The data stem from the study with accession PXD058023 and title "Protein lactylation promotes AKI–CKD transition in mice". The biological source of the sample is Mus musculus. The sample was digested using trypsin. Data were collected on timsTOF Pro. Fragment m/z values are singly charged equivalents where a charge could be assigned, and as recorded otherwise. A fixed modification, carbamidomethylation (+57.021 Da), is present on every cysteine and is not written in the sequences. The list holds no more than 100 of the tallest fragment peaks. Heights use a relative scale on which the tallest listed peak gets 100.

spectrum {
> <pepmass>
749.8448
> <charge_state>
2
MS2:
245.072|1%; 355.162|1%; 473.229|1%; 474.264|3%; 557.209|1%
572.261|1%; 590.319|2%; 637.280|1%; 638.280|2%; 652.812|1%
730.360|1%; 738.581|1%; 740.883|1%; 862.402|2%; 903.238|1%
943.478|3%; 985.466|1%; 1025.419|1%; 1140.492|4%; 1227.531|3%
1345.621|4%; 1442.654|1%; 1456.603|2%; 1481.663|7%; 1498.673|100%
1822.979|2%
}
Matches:
  GK[+86.0368]SYDECVLEGR 35%
Observed mass: 1497.675 Da
Peak annotations: 474.26 [y4], 637.28 [b5], 862.40 [y7], 1025.42 [b8], 1140.49 [y9], 1227.53 [y10], 1498.67 [prec]